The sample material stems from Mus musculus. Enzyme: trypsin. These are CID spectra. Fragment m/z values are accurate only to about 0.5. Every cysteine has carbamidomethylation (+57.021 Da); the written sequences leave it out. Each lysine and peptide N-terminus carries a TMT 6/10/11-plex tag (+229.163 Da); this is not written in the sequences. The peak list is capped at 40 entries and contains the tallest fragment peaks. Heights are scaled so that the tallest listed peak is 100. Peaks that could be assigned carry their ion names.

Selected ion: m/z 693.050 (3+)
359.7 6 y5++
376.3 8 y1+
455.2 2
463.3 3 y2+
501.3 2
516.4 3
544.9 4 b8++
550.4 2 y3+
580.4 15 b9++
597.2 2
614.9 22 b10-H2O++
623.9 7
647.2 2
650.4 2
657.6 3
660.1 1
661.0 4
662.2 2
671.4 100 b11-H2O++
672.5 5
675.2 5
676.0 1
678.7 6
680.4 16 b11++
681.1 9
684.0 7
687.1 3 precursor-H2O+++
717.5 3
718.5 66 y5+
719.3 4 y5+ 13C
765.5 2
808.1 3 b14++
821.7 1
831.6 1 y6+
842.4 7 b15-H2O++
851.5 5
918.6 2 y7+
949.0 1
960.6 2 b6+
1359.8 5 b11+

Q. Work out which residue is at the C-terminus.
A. Lysine, K.

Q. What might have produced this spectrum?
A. QQEVVM[Oxidation]AGASLPASSK, probability 99%